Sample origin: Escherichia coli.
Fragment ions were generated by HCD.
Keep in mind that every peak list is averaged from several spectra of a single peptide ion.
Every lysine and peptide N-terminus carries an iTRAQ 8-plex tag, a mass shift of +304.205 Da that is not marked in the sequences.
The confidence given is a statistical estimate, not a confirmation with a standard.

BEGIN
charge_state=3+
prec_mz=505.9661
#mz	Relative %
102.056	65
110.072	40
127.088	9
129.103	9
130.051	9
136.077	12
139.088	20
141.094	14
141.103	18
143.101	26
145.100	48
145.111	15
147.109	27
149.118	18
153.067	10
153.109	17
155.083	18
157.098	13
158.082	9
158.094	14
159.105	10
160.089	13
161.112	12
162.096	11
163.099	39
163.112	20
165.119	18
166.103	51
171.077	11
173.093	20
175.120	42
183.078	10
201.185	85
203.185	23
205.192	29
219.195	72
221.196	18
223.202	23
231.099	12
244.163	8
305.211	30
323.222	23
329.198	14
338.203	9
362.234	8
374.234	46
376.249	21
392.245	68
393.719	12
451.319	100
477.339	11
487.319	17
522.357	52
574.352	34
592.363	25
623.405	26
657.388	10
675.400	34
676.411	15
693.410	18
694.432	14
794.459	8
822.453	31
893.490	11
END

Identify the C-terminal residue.
Residue: lysine (K).

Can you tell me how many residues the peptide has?
9 residues in total.

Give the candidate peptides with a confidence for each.
SLSTEATAK
Reliability: firm
Other candidates: none in contention

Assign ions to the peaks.
m/z 451.319: y1
m/z 392.245: b1
m/z 102.056: immonium E
m/z 522.357: y2
m/z 574.352: b3-H2O
m/z 675.400: b4-H2O
m/z 822.453: b5
m/z 305.211: intact tag
m/z 623.405: y3
m/z 592.363: b3
m/z 693.410: b4
m/z 487.319: b2-H2O
m/z 676.411: b4-H2O 13C
m/z 477.339: a2
m/z 893.490: b6
m/z 794.459: a5